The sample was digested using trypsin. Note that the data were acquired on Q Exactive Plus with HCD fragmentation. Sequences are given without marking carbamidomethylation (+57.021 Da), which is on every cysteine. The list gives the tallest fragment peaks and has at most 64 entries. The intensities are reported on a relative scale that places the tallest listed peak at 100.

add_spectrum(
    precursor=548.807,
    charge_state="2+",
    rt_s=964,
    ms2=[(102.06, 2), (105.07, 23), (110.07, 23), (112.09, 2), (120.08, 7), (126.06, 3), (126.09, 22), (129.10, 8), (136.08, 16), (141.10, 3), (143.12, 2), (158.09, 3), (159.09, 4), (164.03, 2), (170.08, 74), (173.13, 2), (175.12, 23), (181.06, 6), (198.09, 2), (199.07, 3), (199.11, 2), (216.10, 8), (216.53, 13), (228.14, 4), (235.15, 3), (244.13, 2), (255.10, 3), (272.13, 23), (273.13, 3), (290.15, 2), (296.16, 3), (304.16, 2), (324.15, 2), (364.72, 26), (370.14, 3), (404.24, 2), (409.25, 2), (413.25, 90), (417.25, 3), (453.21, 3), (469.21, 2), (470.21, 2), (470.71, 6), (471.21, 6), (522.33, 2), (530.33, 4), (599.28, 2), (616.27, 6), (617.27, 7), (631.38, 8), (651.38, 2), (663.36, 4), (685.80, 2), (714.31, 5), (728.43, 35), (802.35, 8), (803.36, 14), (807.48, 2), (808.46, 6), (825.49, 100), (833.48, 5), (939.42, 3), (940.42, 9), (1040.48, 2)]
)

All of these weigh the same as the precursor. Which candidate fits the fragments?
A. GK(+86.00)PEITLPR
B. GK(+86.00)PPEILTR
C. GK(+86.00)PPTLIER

C; GK(+86.00)PPTLIER.

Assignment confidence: 99%
Ions assigned: 825.49 y(7); 413.25 y(7)++; 728.43 y(6); 364.72 y(6)++; 175.12 y(1); 272.13 b(2); 631.38 y(5); 808.46 y(7)-NH3; 530.33 y(4); 296.16 internal-PPT; 273.13 b(2) iso1; 158.09 y(1)-NH3; 417.25 y(3); 255.10 b(2)-NH3; 409.25 internal-PPTL; 244.13 a(2); 112.09 imm(R-NH3); 651.38 internal-PPTLIE; 102.06 imm(E); 807.48 y(7)-H2O; 199.11 internal-PT; 304.16 y(2); 522.33 internal-PPTLI; 404.24 y(7)-H2O++